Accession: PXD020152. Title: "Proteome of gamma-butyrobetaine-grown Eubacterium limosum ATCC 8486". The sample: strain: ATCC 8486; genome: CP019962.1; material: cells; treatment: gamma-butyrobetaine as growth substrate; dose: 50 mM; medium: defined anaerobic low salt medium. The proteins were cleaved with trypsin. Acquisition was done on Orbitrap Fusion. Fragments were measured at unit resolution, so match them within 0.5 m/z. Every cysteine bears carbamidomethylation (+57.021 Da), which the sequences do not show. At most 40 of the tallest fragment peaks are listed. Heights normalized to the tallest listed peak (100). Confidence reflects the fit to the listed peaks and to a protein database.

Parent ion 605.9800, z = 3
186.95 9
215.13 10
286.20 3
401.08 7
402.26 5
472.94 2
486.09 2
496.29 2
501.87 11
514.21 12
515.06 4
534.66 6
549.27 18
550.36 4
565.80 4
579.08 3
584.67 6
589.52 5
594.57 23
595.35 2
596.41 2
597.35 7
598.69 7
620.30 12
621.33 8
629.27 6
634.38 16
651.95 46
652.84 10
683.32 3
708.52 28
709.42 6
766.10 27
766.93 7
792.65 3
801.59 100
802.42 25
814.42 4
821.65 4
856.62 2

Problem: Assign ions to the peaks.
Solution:
b2+	215.13
b3+	286.20
b4+	401.08
b5-H2O+	496.29
y9++	501.87
b5+	514.21
b5+ M+1	515.06
y4+	549.27
y4+ M+1	550.36
y10++	565.80
y11++	594.57
b12++	598.69
y5+	620.30
b6+	629.27
b13++	634.38
y12++	651.95
y13++	708.52
y14++	766.10
y15++	801.59
b8+	814.42

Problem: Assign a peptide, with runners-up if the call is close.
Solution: DVADIDGKPEGVAFNIR
Match probability: 99%